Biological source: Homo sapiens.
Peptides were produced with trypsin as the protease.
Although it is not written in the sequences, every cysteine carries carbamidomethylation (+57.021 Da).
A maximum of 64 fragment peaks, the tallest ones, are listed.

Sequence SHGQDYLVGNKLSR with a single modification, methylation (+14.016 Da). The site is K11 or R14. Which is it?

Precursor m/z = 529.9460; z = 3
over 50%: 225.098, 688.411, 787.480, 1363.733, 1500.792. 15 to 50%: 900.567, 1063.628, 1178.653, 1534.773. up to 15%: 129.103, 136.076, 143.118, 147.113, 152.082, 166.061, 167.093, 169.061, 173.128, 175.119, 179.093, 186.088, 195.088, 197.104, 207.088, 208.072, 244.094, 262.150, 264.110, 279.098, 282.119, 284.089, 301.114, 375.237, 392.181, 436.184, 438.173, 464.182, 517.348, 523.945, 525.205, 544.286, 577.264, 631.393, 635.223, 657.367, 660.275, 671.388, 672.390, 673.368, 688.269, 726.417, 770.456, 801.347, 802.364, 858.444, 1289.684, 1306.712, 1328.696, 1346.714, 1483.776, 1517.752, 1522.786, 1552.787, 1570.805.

y1 at 175.119, y2 at 262.150 and y3 at 375.237: consistent with K11, not with R14. The site of modification is K11; the peptide is SHGQDYLVGNK[+14.0157]LSR.

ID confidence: probable
Annotated peaks:
- y1 +R, 175.119
- y2 +S, 262.150
- y3 +L, 375.237
- y4 +K[+14.0157], 517.348
- y5 +N, 631.393
- y6 +G, 688.411
- y7 +V, 787.480
- y8 +L, 900.567
- y9 +Y, 1063.628
- y10 +D, 1178.653
- y11 +Q, 1306.712
- y12 +G, 1363.733
- y13 +H, 1500.792
- b2 +SH, 225.098
- b3 +G, 282.119
- b5 +QD, 525.205
- b6 +Y, 688.269
- b7 +L, 801.347
- y6-NH3, 671.388
- y7-NH3, 770.456
- y11-NH3, 1289.684
- y12-NH3, 1346.714
- y12-H2O^2+, 673.368
- y13-NH3, 1483.776
- b2-H2O, 207.088
- b3-H2O, 264.110
- a2, 197.104
- a6, 660.275
- parent-H2O^3+, 523.945
- int HG-CO, 167.093
- int GQ, 186.088
- int HG, 195.088
- int QD, 244.094
- int DY, 279.098
- int GQD, 301.114
- int DYL, 392.181
- int HGQD, 438.173
- int GQDY, 464.182
- immonium Y, 136.076